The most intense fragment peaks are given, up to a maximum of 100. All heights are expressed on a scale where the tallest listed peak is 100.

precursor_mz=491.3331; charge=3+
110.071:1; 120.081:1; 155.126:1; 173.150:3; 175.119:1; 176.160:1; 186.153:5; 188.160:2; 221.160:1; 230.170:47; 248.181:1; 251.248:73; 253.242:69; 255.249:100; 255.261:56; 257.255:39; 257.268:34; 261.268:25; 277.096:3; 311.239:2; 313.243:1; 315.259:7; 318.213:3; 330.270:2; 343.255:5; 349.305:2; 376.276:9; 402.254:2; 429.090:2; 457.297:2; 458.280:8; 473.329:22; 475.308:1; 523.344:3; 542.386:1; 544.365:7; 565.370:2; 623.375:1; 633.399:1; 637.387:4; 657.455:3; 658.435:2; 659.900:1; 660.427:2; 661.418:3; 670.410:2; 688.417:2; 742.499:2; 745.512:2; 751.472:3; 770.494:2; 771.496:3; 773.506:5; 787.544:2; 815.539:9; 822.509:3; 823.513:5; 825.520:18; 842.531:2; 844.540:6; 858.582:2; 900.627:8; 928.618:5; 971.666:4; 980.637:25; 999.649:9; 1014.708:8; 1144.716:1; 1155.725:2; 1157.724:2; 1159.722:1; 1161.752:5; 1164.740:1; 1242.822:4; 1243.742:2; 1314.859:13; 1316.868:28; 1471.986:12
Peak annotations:
| m/z | ion |
|---|---|
| 230.170 | tag ion |
| 315.259 | a1+ |
| 343.255 | b1+ |
| 376.276 | y1+ |
| 458.280 | b2+ |
| 473.329 | y2+ |
| 544.365 | y3+ |
| 565.370 | y6++ |
| 657.455 | y4+ |
| 787.544 | a3+ |
| 815.539 | b3+ |
| 900.627 | a4+ |
| 928.618 | b4+ |
| 1014.708 | y5+ |
| 1471.986 | prec+ |
Candidate peptides:
1) [+229.1629]-LDK[+229.1629]LAPK[+229.1629], 0.90
PTMs: a TMT 6/10/11-plex tag on the N-terminus, a TMT 6/10/11-plex tag on K3 and a TMT 6/10/11-plex tag on K7 | Molecular formula: C60[13C]12H125N12[15N]3O16 | Error: +2.2 ppm | Source protein: Hydroxyacyl-coenzyme A dehydrogenase, mitochondrial (A0A3Q2DM26) | Observed mass: 1470.977 Da | Order taken from the database: none

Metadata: The origin of the sample is Cyprinodon variegatus. Sample details: run type: fraction series; material: liver; sex: male; TMT mix: 5 ethinyl estradiol 100 ng/L pools and 5 solvent control (DMSO) pools; time: 7 days exposure. Proteolysis was carried out with trypsin. The instrument in this experiment was LTQ Orbitrap Elite.